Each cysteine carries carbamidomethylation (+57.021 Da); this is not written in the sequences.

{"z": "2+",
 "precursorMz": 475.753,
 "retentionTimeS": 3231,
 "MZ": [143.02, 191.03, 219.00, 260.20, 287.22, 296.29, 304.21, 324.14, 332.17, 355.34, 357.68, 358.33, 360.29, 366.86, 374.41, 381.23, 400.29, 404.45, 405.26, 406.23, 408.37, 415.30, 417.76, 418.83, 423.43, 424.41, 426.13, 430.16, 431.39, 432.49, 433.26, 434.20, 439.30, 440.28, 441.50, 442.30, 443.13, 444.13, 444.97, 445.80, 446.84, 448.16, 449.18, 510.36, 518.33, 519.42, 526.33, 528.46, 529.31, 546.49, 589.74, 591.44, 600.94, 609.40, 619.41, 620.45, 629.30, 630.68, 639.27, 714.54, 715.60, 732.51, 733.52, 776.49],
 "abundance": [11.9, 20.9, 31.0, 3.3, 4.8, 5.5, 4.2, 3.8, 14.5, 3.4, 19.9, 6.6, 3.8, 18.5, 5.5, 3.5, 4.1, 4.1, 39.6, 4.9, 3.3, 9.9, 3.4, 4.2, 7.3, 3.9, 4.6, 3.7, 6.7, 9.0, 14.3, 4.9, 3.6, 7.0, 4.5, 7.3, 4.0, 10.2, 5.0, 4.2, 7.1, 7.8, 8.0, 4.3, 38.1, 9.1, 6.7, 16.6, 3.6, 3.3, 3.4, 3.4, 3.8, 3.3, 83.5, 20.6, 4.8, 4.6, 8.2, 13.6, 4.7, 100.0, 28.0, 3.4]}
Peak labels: 405.26 (y_3 +TER), 518.33 (y_4 +I), 619.41 (y_5 +T), 732.51 (y_6 +L), 366.86 (y_6^2), 432.49 (y_7^2 +M), 219.00 (b_2 +SM), 332.17 (b_3 +L), 433.26 (b_4 +T), 776.49 (b_7 +ITE), 287.22 (y_2-17), 714.54 (y_6-18), 415.30 (b_4-18), 629.30 (b_6-18), 191.03 (a_2), 406.23 (y_3 M+1), 434.20 (b_4 M+1), 519.42 (y_4 M+1), 620.45 (y_5 M+1), 715.60 (y_6-18 M+1), 733.52 (y_6 M+1)
Rank 1: SMLTITER (confidence 0.99)
Chemical formula: C39H71N11O14S | Calculated mass: 949.4903 Da | Bond coverage: 6 of 7 | Termini: one end was not made by the enzyme | Stretches of unproven order: T6-E7

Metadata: The sample was digested using trypsin. The measurements used LTQ Orbitrap Velos as the mass spectrometer and CID for fragmentation. The fragment scans are low resolution (about ±0.5 m/z).